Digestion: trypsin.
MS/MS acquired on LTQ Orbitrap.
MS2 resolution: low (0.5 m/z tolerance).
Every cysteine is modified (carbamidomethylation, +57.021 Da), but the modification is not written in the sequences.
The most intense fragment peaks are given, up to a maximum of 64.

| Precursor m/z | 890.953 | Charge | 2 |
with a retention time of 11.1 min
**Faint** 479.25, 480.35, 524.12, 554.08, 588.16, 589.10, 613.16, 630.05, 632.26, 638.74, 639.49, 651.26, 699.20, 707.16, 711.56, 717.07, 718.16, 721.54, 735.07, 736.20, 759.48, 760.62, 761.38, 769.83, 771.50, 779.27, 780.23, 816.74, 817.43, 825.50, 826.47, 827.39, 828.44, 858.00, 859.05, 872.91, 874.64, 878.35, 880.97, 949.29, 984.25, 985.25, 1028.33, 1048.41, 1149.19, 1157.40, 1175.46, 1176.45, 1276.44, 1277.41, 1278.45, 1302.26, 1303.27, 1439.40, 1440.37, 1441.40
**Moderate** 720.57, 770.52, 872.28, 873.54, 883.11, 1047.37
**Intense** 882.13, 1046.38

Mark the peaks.
| m/z | ion |
|---|---|
| 479.25 | y5 |
| 480.35 | y5 iso1 |
| 638.74 | y13 2+ |
| 651.26 | y7 |
| 707.16 | a6 |
| 717.07 | b6-H2O |
| 718.16 | b6-H2O iso1 |
| 720.57 | y14 2+ |
| 735.07 | b6 |
| 736.20 | b6 iso1 |
| 769.83 | y15 2+ |
| 779.27 | y8 |
| 780.23 | y8 iso1 |
| 826.47 | y16 2+ |
| 878.35 | y9 |
| 882.13 | precursor-H2O 2+ |
| 949.29 | y10 |
| 984.25 | b9-H2O |
| 985.25 | b9-H2O iso1 |
| 1028.33 | y11-H2O |
| 1046.38 | y11 |
| 1047.37 | y11 iso1 |
| 1157.40 | y12-H2O |
| 1175.46 | y12 |
| 1176.45 | y12 iso1 |
| 1276.44 | y13 |
| 1277.41 | y13 iso1 |

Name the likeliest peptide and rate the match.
{"EIVYTEPAVKGDTSSGK": "secure"}

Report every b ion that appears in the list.
b6.

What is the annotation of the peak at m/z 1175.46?
The peak at m/z 1175.46 is the ion y12, which here means the last 12 residues (EPAVKGDTSSGK), charge 1+.

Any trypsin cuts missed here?
The enzyme failed to cut after K10, giving a count of 1.